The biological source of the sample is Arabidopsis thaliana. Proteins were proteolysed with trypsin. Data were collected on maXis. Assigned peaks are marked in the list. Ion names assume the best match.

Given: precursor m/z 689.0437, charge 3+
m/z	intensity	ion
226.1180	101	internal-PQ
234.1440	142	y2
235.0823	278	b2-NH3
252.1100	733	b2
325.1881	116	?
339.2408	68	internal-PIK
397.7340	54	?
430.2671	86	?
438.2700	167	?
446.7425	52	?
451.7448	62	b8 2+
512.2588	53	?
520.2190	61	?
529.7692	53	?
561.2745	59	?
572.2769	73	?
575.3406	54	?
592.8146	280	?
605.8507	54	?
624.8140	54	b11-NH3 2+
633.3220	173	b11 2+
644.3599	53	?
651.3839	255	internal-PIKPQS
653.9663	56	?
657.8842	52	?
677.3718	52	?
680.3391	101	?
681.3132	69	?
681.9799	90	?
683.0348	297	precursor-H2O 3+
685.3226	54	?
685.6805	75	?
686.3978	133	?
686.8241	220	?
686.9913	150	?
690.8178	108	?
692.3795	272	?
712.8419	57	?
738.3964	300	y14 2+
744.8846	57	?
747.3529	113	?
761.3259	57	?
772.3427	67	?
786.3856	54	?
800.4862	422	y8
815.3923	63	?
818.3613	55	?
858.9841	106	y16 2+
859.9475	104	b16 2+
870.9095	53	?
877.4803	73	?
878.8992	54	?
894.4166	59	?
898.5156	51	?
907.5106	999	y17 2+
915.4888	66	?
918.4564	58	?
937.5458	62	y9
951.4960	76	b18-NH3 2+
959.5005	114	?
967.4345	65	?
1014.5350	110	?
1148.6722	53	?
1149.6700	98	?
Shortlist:
1. NHPIKPQSPEHPGSVILSK - high
Mods: none
Theoretical neutral mass: 2064.1116 Da
Mass error: -1.1 ppm
Backbone bonds with an ion: 8 of 18
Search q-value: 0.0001
Observed mass: 2064.109 Da